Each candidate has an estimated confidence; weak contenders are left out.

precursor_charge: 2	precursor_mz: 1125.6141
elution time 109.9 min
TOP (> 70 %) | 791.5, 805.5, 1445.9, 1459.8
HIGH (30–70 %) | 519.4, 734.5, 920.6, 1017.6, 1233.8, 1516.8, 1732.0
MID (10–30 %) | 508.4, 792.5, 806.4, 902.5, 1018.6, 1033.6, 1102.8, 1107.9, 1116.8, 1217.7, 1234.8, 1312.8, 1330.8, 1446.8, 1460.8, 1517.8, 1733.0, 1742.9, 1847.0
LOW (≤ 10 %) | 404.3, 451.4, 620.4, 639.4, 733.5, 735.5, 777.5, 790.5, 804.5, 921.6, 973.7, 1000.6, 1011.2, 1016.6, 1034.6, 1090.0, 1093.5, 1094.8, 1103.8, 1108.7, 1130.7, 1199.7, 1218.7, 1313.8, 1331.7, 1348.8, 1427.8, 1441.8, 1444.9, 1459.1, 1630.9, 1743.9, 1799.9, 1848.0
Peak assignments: 451.4 = y1+, 508.4 = y2+, 791.5 = y5+, 920.6 = y6+, 1033.6 = y7+, 1233.8 = y9+, 1348.8 = y10+, 1445.9 = y11+, 1516.8 = y12+, 1630.9 = y13+, 1732.0 = y14+, 1847.0 = y15+, 404.3 = b1+, 519.4 = b2+, 805.5 = b5+, 902.5 = b6+, 1017.6 = b7+, 1130.7 = b8+, 1217.7 = b9+, 1330.8 = b10+, 1459.8 = b11+, 1742.9 = b14+, 1799.9 = b15+, 1016.6 = y7-NH3+, 1427.8 = y11-H2O+, 1000.6 = b7-NH3+, 1199.7 = b9-H2O+, 1312.8 = b10-H2O+, 1441.8 = b11-H2O+, 777.5 = a5+, 734.5 = y4+ or b4+, 1116.8 = p-H2O++, 792.5 = y5+ isotope, 806.4 = b5+ isotope, 921.6 = y6+ isotope, 1018.6 = b7+ isotope, 1034.6 = y7+ isotope, 1218.7 = b9+ isotope, 1234.8 = y9+ isotope, 1446.8 = y11+ isotope, 1460.8 = b11+ isotope, 1517.8 = y12+ isotope, 1733.0 = y14+ isotope, 1743.9 = b14+ isotope, 1848.0 = y15+ isotope
Matches:
1. [TMTpro]-VDTNAPDLSLEGPEGK[TMTpro]	very strong
Theoretical neutral mass: 2249.2036 Da
Share of listed intensity explained: 89%
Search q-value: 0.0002
Species: Homo sapiens

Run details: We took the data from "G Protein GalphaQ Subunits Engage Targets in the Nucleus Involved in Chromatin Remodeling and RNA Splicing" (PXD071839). Source species: Homo sapiens. Sample details: strain: HEK293A; material: cells; extract: streptavidin pulldown of biotinylated proteins; multiplexed conditions: Galphaq(Q209L)-TurboID, Galphaq(wild type)-TurboID, TurboID-CaaX control. Peptides were generated by digestion with trypsin. Instrument: Orbitrap Fusion; fragmentation: CID. MS2 resolution: low (0.5 m/z tolerance).